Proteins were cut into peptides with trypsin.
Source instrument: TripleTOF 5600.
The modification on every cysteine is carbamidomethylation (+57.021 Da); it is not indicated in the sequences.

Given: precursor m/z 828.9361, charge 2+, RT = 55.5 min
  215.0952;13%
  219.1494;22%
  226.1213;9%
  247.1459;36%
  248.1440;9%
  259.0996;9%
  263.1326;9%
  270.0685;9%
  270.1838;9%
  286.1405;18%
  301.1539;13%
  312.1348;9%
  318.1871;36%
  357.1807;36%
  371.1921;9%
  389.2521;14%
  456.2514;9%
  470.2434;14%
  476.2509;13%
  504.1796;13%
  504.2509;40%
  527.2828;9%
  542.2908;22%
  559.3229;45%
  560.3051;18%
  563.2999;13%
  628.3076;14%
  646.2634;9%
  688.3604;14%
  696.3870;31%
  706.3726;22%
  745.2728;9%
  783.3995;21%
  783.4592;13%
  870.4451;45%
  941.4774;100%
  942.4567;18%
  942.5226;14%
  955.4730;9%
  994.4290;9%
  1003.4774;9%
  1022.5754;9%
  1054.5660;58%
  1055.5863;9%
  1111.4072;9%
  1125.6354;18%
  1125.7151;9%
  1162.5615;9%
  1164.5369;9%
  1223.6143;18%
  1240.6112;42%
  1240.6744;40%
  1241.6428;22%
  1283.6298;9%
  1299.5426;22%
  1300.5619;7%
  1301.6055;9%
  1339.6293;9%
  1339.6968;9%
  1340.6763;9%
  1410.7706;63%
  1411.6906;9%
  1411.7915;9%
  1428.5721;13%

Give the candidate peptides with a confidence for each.
VFAVDALASSHPLSSR, 99%

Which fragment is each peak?
219.1494 -> a2, 247.1459 -> b2, 286.1405 -> internal-AVD, 318.1871 -> b3, 357.1807 -> internal-AVDA, 371.1921 -> internal-DALA, 542.2908 -> y5-NH3, 559.3229 -> y5, 563.2999 -> y11++, 696.3870 -> y6, 783.3995 -> y7, 870.4451 -> y8, 941.4774 -> y9, 1054.5660 -> y10, 1223.6143 -> y12-NH3, 1240.6112 -> y12, 1339.6968 -> y13

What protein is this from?
Aminopeptidase (anpepb, A0A8C7W899), residues 459 to 474 (not unique: other genes encoding it, 1).

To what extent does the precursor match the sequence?
The m/z should be 828.9388 in theory, so the error is -3.3 ppm.

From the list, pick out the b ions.
b2 and b3.